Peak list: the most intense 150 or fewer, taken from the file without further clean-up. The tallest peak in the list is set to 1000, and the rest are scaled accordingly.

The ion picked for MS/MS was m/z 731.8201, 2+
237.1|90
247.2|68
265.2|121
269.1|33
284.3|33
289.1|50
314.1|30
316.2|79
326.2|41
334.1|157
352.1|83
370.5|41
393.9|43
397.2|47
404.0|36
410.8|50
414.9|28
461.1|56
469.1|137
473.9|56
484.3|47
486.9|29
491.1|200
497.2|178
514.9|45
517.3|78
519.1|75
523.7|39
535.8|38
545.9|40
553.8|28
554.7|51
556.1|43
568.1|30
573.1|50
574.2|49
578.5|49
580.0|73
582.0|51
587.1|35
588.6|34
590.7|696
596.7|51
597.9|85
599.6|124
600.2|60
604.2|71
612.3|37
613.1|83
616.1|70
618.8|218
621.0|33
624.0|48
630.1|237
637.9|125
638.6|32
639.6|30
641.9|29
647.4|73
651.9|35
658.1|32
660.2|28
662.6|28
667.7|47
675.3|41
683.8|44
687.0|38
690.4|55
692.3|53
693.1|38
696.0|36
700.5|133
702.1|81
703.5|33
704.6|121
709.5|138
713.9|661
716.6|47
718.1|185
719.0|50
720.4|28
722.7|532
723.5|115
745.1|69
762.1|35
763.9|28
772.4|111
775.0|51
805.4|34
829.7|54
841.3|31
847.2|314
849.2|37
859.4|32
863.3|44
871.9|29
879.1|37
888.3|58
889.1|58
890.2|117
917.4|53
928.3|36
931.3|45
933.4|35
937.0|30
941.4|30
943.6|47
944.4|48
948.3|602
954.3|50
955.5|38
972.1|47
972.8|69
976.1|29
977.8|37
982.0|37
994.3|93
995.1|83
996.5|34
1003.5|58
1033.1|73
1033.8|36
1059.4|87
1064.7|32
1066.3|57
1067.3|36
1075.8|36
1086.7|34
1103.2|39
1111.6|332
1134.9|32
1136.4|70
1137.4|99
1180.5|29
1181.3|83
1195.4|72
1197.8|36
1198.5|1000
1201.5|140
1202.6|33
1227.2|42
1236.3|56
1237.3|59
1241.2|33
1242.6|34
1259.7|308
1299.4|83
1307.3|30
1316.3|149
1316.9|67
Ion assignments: 491.1 = y4, 604.2 = y5, 718.1 = y6, 847.2 = y7, 948.3 = y8, 1111.6 = y9, 1198.5 = y10, 599.6 = y10²⁺, 1299.4 = y11, 265.2 = b2, 352.1 = b3, 616.1 = b5, 745.1 = b6, 859.4 = b7, 1201.5 = b10, 1316.3 = b11, 1181.3 = y10-NH3, 590.7 = y10-H2O²⁺, 334.1 = b3-H2O, 497.2 = b4-H2O, 954.3 = b8-H2O, 237.1 = a2, 722.7 = prec-H2O²⁺, 719.0 = y6 M+1, 955.5 = b8-H2O M+1, 1202.6 = b10 M+1
Sequences that fit:
1. YTSYTENLNDDK (confidence 0.99)
Chemical formula: C62H91N15O26 | Calculated monoisotopic mass: 1461.6260 Da | Share of listed intensity explained: 42% | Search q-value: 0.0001

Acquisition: Proteolysis was carried out with trypsin. Instrument: Orbitrap Fusion Lumos (fragmentation by CID). Fragments were measured at unit resolution, so match them within 0.5 m/z.